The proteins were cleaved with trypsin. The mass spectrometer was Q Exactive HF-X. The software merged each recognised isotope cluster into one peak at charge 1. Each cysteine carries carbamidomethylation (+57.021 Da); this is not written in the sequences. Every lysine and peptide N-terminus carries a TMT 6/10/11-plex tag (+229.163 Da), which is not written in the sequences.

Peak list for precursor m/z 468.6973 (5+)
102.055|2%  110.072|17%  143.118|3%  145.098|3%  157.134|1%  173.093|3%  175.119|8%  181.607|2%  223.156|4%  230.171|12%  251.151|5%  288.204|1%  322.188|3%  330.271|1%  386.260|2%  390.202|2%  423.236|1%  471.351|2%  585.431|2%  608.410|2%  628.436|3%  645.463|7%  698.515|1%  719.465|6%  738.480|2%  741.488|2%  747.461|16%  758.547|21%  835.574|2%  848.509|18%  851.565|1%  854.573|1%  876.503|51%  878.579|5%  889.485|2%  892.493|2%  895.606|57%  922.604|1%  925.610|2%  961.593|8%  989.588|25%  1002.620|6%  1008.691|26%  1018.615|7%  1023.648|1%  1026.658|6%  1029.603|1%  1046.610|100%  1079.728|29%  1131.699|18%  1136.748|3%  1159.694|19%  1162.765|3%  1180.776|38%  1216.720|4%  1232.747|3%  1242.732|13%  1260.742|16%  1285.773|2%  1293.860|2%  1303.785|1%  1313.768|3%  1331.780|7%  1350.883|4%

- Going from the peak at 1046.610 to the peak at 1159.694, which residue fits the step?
  Gap of 113.084 observed, consistent with residue mass 113.084 for leucine or isoleucine (L/I).

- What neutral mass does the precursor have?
  First m/z − 1.00728, then × 5: 2338.450 Da.

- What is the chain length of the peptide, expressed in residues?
  A total of 14 residues.

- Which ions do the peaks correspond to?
  175.119 y1 +R; 288.204 y2 +L; 645.463 y3 +K; 758.547 y4 +I; 895.606 y5 +H; 1008.691 y6 +L; 1079.728 y7 +A; 1180.776 y8 +T; 1293.860 y9 +I; 1350.883 y10 +G; 390.202 b1 +C; 747.461 b2 +K; 876.503 b3 +E; 989.588 b4 +L; 1046.610 b5 +G; 1159.694 b6 +I; 1260.742 b7 +T; 1331.780 b8 +A; 628.436 y3-NH3; 878.579 y5-NH3; 1162.765 y8-H2O; 1242.732 b7-H2O; 1313.768 b8-H2O; 719.465 a2; 848.509 a3; 961.593 a4; 1018.615 a5; 1131.699 a6; 1232.747 a7; 1303.785 a8; 145.098 int(TA-CO); 173.093 int(TA); 223.156 int(LH-CO); 251.151 int(LH); 322.188 int(ALH); 423.236 int(TALH); 471.351 int(IK); 608.410 int(HIK); 102.055 imm. E; 110.072 imm. H; 230.171 whole tag

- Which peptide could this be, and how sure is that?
  #1 CKELGITALHIKLR | 99%

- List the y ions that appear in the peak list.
  y1, y2, y3, y4, y5, y6, y7, y8, y9 and y10.

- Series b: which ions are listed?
  b1, b2, b3, b4, b5, b6, b7 and b8.

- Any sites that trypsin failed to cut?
  2 missed: after K2 and K12.